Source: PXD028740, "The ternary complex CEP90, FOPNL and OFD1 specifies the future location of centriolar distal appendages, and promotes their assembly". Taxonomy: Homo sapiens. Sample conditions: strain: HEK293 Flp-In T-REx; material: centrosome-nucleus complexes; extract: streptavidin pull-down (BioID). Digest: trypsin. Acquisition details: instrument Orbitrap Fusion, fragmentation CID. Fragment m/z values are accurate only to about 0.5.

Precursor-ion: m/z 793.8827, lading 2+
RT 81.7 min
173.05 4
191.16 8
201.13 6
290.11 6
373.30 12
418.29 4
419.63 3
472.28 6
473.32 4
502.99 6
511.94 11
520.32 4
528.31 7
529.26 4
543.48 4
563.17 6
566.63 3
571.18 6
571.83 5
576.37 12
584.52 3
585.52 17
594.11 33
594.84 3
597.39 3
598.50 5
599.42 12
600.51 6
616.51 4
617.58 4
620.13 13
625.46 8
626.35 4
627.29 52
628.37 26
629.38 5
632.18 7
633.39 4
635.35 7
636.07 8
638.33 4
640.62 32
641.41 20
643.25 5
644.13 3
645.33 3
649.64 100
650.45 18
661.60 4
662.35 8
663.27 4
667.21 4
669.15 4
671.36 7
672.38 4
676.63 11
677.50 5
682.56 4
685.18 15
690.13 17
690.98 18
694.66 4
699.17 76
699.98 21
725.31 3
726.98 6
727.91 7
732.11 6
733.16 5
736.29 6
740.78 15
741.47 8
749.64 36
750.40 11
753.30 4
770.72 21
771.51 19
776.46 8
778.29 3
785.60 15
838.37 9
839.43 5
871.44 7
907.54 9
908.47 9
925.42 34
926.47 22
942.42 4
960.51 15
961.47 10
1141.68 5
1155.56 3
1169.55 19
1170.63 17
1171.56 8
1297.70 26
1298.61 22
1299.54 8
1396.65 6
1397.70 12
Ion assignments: y2-H2O at 173.05, y2 at 191.16, y3 at 290.11, b4-H2O at 373.30, y4 at 418.29, b10++ at 511.94, b5 at 528.31, b11++ at 585.52, b6 at 627.29, b6 13C at 628.37, b12++ at 649.64, y6 at 662.35, y6 13C at 663.27, b13++ at 699.17, b14++ or y7 at 749.64, b8 at 838.37, b8 13C at 839.43, b9 at 925.42, b9 13C at 926.47, y9-H2O at 942.42, y9 at 960.51, y9 13C at 961.47, b11 at 1169.55, b11 13C at 1170.63, b12 at 1297.70, b12 13C at 1298.61, b13 at 1396.65
Call: FGGEHVPNSPFQVTA (very strong, 99%)
Modified residues: none
Molecular formula: C72H103N19O22
Calculated mass: 1585.7525 Da
Share of listed intensity explained: 48%
Cleavages seen: 8 of 14
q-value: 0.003
Source protein: Filamin-A (FLNA, P21333)
Residues: 1726-1740
Protein's organism: Homo sapiens
Precursor neutral mass: 1585.751 Da
Stretches of unproven order: F1-H5, P7-N8, T14-A15